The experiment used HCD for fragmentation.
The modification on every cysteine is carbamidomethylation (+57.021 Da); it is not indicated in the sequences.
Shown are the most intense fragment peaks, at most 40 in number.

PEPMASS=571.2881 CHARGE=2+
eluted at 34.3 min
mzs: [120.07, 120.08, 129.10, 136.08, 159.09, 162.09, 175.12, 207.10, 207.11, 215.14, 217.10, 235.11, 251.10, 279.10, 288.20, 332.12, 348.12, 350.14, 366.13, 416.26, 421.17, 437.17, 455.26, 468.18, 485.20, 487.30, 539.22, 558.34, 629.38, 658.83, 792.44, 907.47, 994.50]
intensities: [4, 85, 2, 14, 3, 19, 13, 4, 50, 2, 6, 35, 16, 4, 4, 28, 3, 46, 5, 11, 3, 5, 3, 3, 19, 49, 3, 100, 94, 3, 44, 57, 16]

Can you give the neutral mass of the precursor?
By the relation M = (m/z − 1.00728) × 2, M is 1140.562 Da.

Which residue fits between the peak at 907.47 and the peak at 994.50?
gap=87.03; residue=serine (S); residue mass=87.03

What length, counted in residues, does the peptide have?
Number of residues: 10.

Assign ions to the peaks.
imm. F at 120.08, imm. Y at 136.08, y1 at 175.12, a2 at 207.11, b2-H2O at 217.10, b2 at 235.11, internal DY-CO at 251.10, internal DY at 279.10, y2 at 288.20, b3-H2O at 332.12, internal SDY-H2O at 348.12, b3 at 350.14, internal SDY at 366.13, y3 at 416.26, internal DYAA at 421.17, internal SDYA at 437.17, y4 at 487.30, y5 at 558.34, y6 at 629.38, y7 at 792.44, y8 at 907.47, y9 at 994.50

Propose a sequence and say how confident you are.
FSDYAAAQLR (0.99)

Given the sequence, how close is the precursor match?
The theoretical value, m/z 571.2855, yields a relative error of +4.6 ppm.